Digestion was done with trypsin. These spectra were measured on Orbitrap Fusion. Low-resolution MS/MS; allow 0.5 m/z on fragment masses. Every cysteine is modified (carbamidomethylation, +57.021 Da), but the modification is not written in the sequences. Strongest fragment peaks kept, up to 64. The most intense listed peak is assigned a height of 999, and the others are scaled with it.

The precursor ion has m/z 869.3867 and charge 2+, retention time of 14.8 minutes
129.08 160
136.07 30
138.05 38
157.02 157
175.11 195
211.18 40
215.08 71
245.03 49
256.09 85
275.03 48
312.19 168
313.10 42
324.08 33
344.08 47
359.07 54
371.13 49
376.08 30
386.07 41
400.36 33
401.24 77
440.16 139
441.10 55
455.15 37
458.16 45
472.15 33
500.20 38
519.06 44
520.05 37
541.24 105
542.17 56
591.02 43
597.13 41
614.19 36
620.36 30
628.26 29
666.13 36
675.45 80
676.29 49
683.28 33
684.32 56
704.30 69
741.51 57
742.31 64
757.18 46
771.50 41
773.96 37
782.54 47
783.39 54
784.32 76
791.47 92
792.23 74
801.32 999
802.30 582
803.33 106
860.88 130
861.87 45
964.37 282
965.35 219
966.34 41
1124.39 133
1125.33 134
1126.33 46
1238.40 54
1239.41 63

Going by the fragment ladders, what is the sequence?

In neutral form, the 2+ precursor at m/z 869.3867 has a mass of 1736.759 Da.

Reading from the C-terminal end, the y series starts at water plus a proton (19.018):
y1 175.11: +156.09 = R
y2 312.19: +137.08 = H
y3 440.16: +127.97 = K/Q
y4 541.24: +101.08 = T
y5 704.30: +163.06 = Y
y6 801.32: +97.02 = P
y7 964.37: +163.05 = Y
y8 1124.39: +160.02 = C(+57.02)
y9 1238.40: +114.01 = N
End of the y ladder to MH+: 499.37 = residues not identified by this step

Beginning at a proton (1.007), read the b ions from the N-terminus:
b? 157.02: +156.01 = a gap consistent with R, or G + V
b? 256.09: +99.07 = V
b? 371.13: +115.04 = D
b? 500.20: +129.07 = E
b? 614.19: +113.99 = N

What the steps support is [gap 156.01]VDENCYPYT(K/Q)HR; they leave the rest open.

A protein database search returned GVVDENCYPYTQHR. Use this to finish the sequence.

GV weighs 156.090, for the gap of 156.01.
Total: 1736.758 Da calculated, 1736.759 Da from the precursor.

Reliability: 0.99
Marked peaks: [(129.08, "a2"), (136.07, "imm(Y)"), (157.02, "b2"), (175.11, "y1"), (256.09, "b3"), (312.19, "y2"), (371.13, "b4"), (440.16, "y3"), (441.10, "y3 iso1"), (472.15, "a5"), (500.20, "b5"), (541.24, "y4"), (597.13, "b6-NH3"), (614.19, "b6"), (675.45, "y10-H2O^2+"), (684.32, "y10^2+"), (704.30, "y5"), (757.18, "b7-NH3"), (783.39, "y6-H2O"), (784.32, "y6-NH3"), (791.47, "y12^2+"), (801.32, "y6"), (802.30, "y6 iso1"), (964.37, "y7"), (965.35, "y7 iso1"), (1124.39, "y8"), (1238.40, "y9")]